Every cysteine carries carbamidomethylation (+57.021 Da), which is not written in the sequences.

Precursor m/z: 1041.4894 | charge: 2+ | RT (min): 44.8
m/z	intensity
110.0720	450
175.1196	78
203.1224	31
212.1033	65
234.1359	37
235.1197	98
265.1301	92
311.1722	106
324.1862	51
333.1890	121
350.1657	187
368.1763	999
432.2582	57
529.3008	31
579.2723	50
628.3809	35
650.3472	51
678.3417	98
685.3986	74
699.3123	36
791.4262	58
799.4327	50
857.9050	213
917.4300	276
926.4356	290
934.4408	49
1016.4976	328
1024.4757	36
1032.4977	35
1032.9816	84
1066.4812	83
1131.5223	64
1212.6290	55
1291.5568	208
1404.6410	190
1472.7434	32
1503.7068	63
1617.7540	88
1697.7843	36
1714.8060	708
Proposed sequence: MVHPNVICDGCNGPVVGTR 99%
Modifications: only the fixed ones | Precursor mass error: +1.8 ppm | Intensity explained: 92% | Backbone bonds with an ion: 13 of 18 | Species: Homo sapiens
Assignments: {"110.07": "Imm-H", "175.12": "y1", "203.12": "a2", "212.10": "int PN", "235.12": "int HP", "311.17": "int PNV", "333.19": "y3", "350.17": "b3-H2O", "368.18": "b3", "432.26": "y4", "579.27": "b5", "628.38": "y6", "650.35": "a6", "678.34": "b6", "685.40": "y7", "699.31": "int PNVICD", "791.43": "b7", "857.91": "y16^2", "917.43": "y17-H2O^2", "926.44": "y17^2", "1016.50": "y10", "1032.98": "precursor-NH3^2", "1066.48": "b9", "1131.52": "y11", "1291.56": "y12", "1404.64": "y13", "1503.71": "y14", "1617.75": "y15", "1697.78": "y16-NH3", "1714.81": "y16"}

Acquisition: Sample species: Homo sapiens. Recorded for this sample: material: bladder tissue; method: LC-MS/MS, Q Exactive HF. Precursor fragmentation: HCD.